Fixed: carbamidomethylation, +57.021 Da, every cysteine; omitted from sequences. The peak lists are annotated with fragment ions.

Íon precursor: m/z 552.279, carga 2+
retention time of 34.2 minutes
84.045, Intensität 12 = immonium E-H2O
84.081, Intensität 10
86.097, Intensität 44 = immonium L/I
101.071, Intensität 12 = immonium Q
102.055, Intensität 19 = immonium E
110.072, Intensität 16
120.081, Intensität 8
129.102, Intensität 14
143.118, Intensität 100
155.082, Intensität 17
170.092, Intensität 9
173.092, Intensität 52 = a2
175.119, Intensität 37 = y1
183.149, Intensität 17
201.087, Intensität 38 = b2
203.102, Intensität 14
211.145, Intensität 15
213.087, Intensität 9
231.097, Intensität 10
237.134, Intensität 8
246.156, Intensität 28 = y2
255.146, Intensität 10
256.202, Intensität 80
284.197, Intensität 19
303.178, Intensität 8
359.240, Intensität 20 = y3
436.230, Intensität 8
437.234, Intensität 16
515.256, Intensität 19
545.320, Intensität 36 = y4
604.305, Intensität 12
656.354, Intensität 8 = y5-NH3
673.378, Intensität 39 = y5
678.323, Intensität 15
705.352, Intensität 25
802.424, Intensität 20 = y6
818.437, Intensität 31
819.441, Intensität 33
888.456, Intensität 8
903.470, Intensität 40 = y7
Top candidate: AETEQWLAR
Posterior probability: 99%
Mods: none; Calculated mass: 1102.5407 Da; Intensity explained: 43%; Taxon: Streptomyces peucetius; Neutral mass: 1102.543 Da; Residues the ladder does not order: A1-E2

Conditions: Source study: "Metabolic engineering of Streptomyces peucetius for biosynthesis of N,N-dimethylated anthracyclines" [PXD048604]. Sample species: Streptomyces peucetius subsp. caesius. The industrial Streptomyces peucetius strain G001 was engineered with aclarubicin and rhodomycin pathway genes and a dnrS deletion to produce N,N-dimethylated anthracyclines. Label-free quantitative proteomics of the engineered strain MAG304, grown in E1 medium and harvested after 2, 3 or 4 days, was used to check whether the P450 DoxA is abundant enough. Biomass lysed in SDS buffer, chloroform-methanol precipitation, RapiGest, DTT/iodoacetamide, trypsin digestion, StageTip C18 desalting; nanoLC (HSS T3 C18) on Q Exactive HF, positive DDA, MaxQuant LFQ. Digestion protease: trypsin. For these measurements the instrument was Q Exactive HF and fragmentation was done by HCD.